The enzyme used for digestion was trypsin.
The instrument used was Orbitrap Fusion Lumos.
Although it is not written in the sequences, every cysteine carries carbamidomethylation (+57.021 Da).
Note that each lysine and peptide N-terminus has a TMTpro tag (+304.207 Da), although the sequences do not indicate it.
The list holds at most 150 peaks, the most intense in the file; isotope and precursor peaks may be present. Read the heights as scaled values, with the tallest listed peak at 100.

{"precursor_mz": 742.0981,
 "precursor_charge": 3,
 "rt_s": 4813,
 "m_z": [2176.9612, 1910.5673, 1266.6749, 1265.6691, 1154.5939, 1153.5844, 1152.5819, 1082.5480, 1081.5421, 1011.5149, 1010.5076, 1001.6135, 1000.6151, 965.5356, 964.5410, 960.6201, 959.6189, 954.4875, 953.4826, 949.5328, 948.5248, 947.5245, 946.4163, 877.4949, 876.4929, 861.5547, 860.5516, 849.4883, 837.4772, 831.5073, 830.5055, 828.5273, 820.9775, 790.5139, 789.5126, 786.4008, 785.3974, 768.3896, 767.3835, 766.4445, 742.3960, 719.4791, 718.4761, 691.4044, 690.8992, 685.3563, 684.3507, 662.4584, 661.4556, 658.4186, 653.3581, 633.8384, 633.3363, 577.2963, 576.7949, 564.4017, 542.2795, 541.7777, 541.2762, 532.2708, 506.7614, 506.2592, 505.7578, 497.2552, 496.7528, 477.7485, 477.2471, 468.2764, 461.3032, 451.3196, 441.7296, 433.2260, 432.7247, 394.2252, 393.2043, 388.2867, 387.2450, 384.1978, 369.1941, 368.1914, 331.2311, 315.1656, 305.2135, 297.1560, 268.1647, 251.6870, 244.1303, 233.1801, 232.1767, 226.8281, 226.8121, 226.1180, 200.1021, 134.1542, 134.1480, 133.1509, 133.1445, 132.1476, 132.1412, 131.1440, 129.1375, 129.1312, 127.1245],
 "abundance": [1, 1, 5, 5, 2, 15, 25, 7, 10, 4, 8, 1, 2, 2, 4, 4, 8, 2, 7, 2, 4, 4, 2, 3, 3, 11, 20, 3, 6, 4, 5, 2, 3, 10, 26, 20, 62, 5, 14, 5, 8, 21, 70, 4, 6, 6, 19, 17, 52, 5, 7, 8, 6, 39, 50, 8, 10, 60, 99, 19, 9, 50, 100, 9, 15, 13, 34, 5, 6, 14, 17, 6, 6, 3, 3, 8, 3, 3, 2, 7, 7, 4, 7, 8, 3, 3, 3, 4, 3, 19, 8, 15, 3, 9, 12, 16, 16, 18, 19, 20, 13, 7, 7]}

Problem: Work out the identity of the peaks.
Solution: 564.4017 (y2+); 661.4556 (y3+); 331.2311 (y3++); 718.4761 (y4+); 789.5126 (y5+); 860.5516 (y6+); 959.6189 (y7+); 468.2764 (b1+); 684.3507 (b3+); 785.3974 (b4+); 953.4826 (b6+); 1010.5076 (b7+); 1081.5421 (b8+); 1152.5819 (b9+); 1265.6691 (b10+); 767.3835 (b4-H2O+); 200.1021 (int(AGA)); 226.1180 (int(PAG)); 297.1560 (int(PAGA)); 368.1914 (int(PAGAA)); 658.4186 (int(AGPK)); 305.2135 (intact tag); 127.1245 (reporter ion); 129.1312 (reporter ion); 129.1375 (reporter ion); 131.1440 (reporter ion); 132.1412 (reporter ion); 132.1476 (reporter ion); 133.1445 (reporter ion); 133.1509 (reporter ion); 134.1480 (reporter ion); 134.1542 (reporter ion); 369.1941 (int(PAGAA) isotope); 662.4584 (y3+ isotope); 685.3563 (b3+ isotope); 719.4791 (y4+ isotope); 768.3896 (b4-H2O+ isotope); 786.4008 (b4+ isotope); 790.5139 (y5+ isotope); 861.5547 (y6+ isotope); 954.4875 (b6+ isotope); 960.6201 (y7+ isotope); 1011.5149 (b7+ isotope); 1082.5480 (b8+ isotope); 1153.5844 (b9+ isotope); 1154.5939 (b9+ 2nd isotope); 1266.6749 (b10+ isotope)

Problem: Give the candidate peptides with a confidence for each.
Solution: YTDTPAGAALVAAGPKL (prob. 0.99)

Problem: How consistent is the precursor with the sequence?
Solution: Calculation gives m/z 742.0993, hence an error of -1.6 ppm.

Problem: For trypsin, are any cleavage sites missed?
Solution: Uncut after K16; total 1.